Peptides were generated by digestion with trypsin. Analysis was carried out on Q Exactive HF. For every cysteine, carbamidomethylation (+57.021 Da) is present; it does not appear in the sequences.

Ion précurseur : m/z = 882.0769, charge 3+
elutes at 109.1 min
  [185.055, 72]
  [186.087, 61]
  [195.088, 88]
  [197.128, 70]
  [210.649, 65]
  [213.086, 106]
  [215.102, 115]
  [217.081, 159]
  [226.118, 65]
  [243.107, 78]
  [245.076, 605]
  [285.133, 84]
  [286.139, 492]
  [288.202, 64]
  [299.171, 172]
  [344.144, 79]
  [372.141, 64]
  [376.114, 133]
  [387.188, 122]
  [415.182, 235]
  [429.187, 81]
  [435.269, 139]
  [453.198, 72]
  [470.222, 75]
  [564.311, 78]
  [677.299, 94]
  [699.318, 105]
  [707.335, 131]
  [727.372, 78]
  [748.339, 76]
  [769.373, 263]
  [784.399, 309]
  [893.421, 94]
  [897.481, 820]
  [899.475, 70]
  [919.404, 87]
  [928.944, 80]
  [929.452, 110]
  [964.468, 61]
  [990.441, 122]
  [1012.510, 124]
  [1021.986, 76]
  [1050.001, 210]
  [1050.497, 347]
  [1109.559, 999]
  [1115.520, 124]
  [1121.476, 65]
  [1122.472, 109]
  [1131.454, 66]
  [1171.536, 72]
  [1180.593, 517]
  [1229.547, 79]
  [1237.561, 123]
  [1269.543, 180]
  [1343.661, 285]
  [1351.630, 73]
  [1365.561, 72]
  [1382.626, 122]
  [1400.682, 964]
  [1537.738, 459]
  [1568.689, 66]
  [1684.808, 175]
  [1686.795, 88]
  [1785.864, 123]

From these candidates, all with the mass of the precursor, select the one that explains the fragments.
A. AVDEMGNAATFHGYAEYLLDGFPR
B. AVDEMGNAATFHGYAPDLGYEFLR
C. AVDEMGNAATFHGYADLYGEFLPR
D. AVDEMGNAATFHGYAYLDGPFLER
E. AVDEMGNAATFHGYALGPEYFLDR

It's B: AVDEMGNAATFHGYAPDLGYEFLR. Matched ions (b and y): 16 for A, 22 for B, 16 for C, 17 for D and 16 for E.

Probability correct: 0.99
Explained peaks: 186.087 = int(NA); 195.088 = int(HG); 213.086 = int(PD); 215.102 = int(VD); 217.081 = int(DE-CO); 243.107 = int(GNA); 245.076 = int(DE); 285.133 = int(FH); 286.139 = b3; 288.202 = y2; 344.144 = int(VDE); 376.114 = int(DEM); 387.188 = a4; 415.182 = b4; 429.187 = int(HGYA); 435.269 = y3; 564.311 = y4; 727.372 = y5; 769.373 = y13^2; 784.399 = y6; 897.481 = y7; 928.944 = y16^2; 929.452 = y16^2 M+1; 964.468 = y17^2; 1012.510 = y8; 1050.001 = y19^2; 1050.497 = y19^2 M+1; 1109.559 = y9; 1115.520 = y20^2; 1171.536 = y21-NH3^2; 1180.593 = y10; 1237.561 = y22^2; 1343.661 = y11; 1400.682 = y12; 1537.738 = y13; 1684.808 = y14; 1785.864 = y15